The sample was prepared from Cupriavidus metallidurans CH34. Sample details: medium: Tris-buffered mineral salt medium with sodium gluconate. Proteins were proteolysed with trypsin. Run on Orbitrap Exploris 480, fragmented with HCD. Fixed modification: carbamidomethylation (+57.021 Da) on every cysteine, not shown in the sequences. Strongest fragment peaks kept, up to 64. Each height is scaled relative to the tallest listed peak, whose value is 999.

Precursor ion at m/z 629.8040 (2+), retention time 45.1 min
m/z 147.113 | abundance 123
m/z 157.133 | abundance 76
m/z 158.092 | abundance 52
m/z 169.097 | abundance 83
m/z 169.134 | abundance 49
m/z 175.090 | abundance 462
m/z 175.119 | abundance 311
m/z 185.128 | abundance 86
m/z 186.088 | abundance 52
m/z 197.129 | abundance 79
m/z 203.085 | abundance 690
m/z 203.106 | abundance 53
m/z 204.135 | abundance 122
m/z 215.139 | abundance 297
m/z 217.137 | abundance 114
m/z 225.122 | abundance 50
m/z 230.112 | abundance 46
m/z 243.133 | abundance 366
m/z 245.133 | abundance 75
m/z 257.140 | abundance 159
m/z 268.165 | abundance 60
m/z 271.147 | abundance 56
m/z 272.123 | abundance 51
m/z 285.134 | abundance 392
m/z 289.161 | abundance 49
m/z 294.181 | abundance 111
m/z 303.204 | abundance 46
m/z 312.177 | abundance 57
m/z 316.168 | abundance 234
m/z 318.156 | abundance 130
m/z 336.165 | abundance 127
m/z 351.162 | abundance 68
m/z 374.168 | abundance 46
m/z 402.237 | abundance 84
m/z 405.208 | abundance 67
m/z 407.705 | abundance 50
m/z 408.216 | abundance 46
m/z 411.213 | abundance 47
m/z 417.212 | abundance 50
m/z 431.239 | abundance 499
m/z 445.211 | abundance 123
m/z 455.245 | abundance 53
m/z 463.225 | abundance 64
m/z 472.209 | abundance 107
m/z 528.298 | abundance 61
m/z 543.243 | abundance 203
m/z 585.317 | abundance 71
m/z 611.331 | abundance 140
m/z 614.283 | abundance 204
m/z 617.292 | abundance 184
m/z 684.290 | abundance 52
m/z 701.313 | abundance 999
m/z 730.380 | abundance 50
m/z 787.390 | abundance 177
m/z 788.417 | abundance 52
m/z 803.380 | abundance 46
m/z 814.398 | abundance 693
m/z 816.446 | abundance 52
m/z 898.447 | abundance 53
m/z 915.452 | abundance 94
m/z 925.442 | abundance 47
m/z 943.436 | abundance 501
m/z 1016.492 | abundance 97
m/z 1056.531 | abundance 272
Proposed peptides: {"AMLEISAACHR": "firm, 99%"}
PTMs: only the fixed ones
Formula: C51H87N17O16S2
Theoretical neutral mass: 1257.5958 Da
Precursor mass error: -1.9 ppm
Share of listed intensity explained: 56%
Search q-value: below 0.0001
Protein match: Citrate lyase beta subunit (CitE) (Rmet_2490, Q1LKF9)
Protein's organism: Cupriavidus metallidurans
Order not shown by the fragments: A1-M2
Matched peaks:
175.119	y1
312.177	y2
472.209	y3
543.243	y4
614.283	y5
701.313	y6
351.162	y6^2
814.398	y7
407.705	y7^2
943.436	y8
1056.531	y9
203.085	b2
316.168	b3
445.211	b4
787.390	b8
158.092	y1-NH3
684.290	y6-NH3
925.442	y8-H2O
463.225	y8-H2O^2
175.090	a2
217.137	int(ML-CO)
230.112	int(SAA)
245.133	int(ML)
Likely co-fragmented peptide: ELTQGLPDTER (2+, m/z 629.82): b2 243.133, y3 405.208, y5 617.292, y8 915.452, y9 1016.492